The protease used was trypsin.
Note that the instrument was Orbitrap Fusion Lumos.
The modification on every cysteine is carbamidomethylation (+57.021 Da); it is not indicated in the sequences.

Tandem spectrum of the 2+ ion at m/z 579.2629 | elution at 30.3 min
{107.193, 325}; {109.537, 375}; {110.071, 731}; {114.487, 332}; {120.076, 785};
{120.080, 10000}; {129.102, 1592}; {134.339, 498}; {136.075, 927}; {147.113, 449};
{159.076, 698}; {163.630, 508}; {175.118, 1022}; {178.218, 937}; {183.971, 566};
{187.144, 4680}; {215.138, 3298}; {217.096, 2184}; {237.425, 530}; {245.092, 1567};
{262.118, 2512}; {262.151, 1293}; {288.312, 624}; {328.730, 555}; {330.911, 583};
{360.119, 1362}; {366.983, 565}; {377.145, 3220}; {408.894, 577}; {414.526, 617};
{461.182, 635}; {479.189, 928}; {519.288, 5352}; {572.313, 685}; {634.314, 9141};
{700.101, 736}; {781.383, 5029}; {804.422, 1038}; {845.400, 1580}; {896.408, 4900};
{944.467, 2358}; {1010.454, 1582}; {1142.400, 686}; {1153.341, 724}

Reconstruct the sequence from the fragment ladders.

Since the precursor at m/z 579.2629 has charge 2+, its neutral mass is 1156.511 Da.

y series, reading in from the C-terminus, initial value water plus a proton (19.018):
y1 175.118: +156.100 = R
y2 262.151: +87.033 = S
y 519.288: +257.137 = possibly E + K, or R + T (order not shown)
y 634.314: +115.026 = a gap consistent with D
y 781.383: +147.069 = F
y 896.408: +115.025 = D
y 1010.454: +114.046 = N
Beyond the last y ion, up to the whole peptide (MH+): 147.06 = F

From the N-terminus, the b series, with one proton (1.007) as its origin:
b2 262.118: +261.111 = possibly F + N (order not shown)
b3 377.145: +115.027 = D

Sequence with mass gaps: FNDF{115.026}{257.137}SR.

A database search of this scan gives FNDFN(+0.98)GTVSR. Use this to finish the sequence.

N(+0.98) accounts for the 115.026 gap (calc. 115.027).
GTV accounts for the 257.137 gap (calc. 257.138).
Whole peptide: calculated 1156.515 Da, measured 1156.511.

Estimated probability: 0.99
Assigned peaks:
ion	m/z
y1 +R	175.118
y2 +S	262.151
y5 +GTV	519.288
y6 +N(+0.98)	634.314
y7 +F	781.383
y8 +D	896.408
y9 +N	1010.454
b2 +FN	262.118
b3 +D	377.145
b2-NH3	245.092
b3-NH3	360.119
GT internal	159.076
F immonium	120.080